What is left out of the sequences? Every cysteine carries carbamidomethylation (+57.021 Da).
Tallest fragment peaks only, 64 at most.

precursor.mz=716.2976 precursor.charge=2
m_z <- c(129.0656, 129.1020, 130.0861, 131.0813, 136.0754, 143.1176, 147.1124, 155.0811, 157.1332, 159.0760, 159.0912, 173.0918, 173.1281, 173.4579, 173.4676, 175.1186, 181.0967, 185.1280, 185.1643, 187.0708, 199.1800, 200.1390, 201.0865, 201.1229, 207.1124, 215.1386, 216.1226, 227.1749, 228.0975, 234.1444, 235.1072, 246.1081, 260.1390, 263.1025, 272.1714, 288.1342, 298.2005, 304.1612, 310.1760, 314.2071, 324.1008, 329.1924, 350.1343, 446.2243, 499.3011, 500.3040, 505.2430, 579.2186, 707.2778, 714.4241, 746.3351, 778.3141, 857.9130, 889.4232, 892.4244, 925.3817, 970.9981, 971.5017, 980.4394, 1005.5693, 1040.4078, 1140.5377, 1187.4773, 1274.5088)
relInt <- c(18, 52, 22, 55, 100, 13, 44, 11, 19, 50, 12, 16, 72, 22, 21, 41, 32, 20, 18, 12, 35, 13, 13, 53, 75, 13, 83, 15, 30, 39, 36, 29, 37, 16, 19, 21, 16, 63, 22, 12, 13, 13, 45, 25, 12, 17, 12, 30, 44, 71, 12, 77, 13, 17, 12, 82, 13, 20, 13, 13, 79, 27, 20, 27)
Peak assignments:
ion	m/z
y1 +K	147.1124
y2 +S	234.1444
y6	746.3351
y8 +AY	980.4394
b2 +YC	324.1008
y1-18	129.1020
y1-17	130.0861
Imm-Y	136.0754
Call: YCQAYFSYDSK (0.90)
Modified residues: only the fixed ones; Elemental formula: C65H86N14O21S; Theoretical neutral mass: 1430.5813 Da; Error: -0.4 ppm; Matched intensity: 15%; Bonds covered: 5 of 10; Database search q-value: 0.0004

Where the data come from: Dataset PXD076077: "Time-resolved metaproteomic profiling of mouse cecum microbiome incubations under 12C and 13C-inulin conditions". Peptides were produced with trypsin as the protease. Instrument: Orbitrap Fusion (fragmentation by HCD).